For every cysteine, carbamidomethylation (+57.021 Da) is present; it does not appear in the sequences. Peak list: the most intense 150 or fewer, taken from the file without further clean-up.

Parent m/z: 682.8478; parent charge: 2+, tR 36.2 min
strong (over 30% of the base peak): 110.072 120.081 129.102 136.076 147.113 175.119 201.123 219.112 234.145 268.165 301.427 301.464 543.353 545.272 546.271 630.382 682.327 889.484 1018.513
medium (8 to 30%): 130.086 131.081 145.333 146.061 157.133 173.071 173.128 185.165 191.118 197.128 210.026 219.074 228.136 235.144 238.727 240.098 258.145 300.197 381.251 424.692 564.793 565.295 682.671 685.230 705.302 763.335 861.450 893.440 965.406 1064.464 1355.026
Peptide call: FAQECVSPLVSK - 99%
Molecular formula: C60H97N15O19S; Calculated mass: 1363.6806 Da; Intensity explained: 36%; Bond coverage: 7 of 11; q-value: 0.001; Protein: Short/branched chain specific acyl-CoA dehydrogenase, mitochondrial (acadsb, F1QFQ7); Position in protein: 59-70; Species: Danio rerio; Residues whose order the peaks leave open: F1-A2, C5-V6, P8-V10
What each peak is:
147.113	y1
234.145	y2
543.353	y5
630.382	y6
889.484	y8
1018.513	y9
219.112	b2
129.102	y1-H2O
130.086	y1-NH3
564.793	y10-H2O++
191.118	a2
120.081	Imm-F
565.295	y10-H2O++ isotope

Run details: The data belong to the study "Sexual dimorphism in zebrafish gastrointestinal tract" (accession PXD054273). Source species: Danio rerio. GI tract homogenized in 1% SDS with sonication; proteins run ~2 cm into 12% SDS-PAGE, in-gel reduction, alkylation and trypsin digestion; peptides extracted with formic acid/acetonitrile; label-free LC-MS/MS on Q Exactive HF. Experimental condition: material: gastrointestinal tract. The proteins had been digested by trypsin. For these measurements the instrument was Q Exactive HF and fragmentation was done by HCD.